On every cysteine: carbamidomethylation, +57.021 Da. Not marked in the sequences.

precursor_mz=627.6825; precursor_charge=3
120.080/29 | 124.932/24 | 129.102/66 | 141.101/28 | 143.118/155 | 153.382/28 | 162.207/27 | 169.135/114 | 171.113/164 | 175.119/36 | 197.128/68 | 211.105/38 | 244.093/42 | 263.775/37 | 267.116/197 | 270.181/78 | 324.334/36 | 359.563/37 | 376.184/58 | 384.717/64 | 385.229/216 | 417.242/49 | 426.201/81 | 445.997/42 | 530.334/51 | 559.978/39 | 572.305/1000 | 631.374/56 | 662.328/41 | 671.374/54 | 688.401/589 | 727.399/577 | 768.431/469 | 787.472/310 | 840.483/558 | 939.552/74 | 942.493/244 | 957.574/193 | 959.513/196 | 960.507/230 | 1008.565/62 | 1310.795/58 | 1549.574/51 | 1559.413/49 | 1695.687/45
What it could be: {"KLIENEIVSSPVPVNDK": "90%"}
Mods: none
Calculated monoisotopic mass: 1880.0255 Da
Share of listed intensity explained: 53%
Cleavages seen: 7 of 16
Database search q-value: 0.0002
Taxon: Trichoplusia ni
Observed mass: 1880.026 Da
Order taken from the database: K1-E6, P13-V14, N15-K17
Fragment ions: 129.102 (y1-H2O), 169.135 (b3-H2O++), 197.128 (internal PV), 244.093 (internal EN), 376.184 (y3), 384.717 (y7++), 426.201 (internal PVND), 572.305 (y5), 671.374 (y6), 727.399 (b6), 768.431 (y7), 840.483 (b7), 939.552 (b8), 942.493 (y9), 1008.565 (b9-H2O)

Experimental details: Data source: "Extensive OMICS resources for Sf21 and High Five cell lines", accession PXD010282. Species in the dataset: Spodoptera frugiperda and Trichoplusia ni. Conditions of this sample: strain: High Five; material: cells; extract: tryptic peptides, high pH reversed-phase prefractionated; method: MaxQuant Andromeda peak list, HCD FTMS. Proteins were proteolysed with trypsin. Peaks come from MaxQuant's processed lists, in which most multiply charged fragments are given as 1+.